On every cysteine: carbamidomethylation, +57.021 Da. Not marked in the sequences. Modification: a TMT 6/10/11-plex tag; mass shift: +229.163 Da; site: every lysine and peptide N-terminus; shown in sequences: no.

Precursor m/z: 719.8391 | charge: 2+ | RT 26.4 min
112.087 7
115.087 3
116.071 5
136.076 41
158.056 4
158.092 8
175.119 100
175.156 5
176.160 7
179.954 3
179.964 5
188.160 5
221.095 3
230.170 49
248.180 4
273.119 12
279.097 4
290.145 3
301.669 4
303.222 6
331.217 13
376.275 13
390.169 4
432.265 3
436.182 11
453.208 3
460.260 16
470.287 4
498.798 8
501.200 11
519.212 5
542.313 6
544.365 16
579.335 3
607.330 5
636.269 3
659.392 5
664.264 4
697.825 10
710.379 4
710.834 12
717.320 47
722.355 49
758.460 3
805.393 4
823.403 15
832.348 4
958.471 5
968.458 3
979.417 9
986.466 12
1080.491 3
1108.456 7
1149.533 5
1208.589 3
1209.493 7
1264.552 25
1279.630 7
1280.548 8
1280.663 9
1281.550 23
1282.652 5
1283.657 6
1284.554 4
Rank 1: TEFDTYYDR
Certainty: 99%
Competing matches: none in contention
Modified residues: only the fixed ones
Formula: C62[13C]4H92N13[15N]O22
Precursor mass error: +1.5 ppm
Explained intensity: 69%
Neutral mass: 1437.664 Da
Stretches of unproven order: none
Ions assigned: 112.087 [imm. R-NH3], 136.076 [imm. Y], 158.092 [y1-NH3], 175.119 [y1], 230.170 [intact tag], 273.119 [y2-NH3], 279.097 [internal YD], 290.145 [y2], 303.222 [a1], 331.217 [b1], 432.265 [a2], 436.182 [y3-NH3], 453.208 [y3], 460.260 [b2], 579.335 [a3], 607.330 [b3], 710.834 [parent-H2O++], 717.320 [y5], 722.355 [b4], 805.393 [b5-H2O], 823.403 [b5], 832.348 [y6], 958.471 [a6], 968.458 [b6-H2O], 979.417 [y7], 986.466 [b6], 1108.456 [y8], 1149.533 [b7], 1264.552 [b8]

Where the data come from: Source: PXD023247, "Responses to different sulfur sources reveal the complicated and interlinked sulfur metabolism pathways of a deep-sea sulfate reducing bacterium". Species sampled: Oceanidesulfovibrio marinus. Recorded for this sample: run type: fraction series; strain: CS1; material: cells. The enzyme used for digestion was trypsin. The instrument in this experiment was Q Exactive Plus; ions were fragmented by HCD.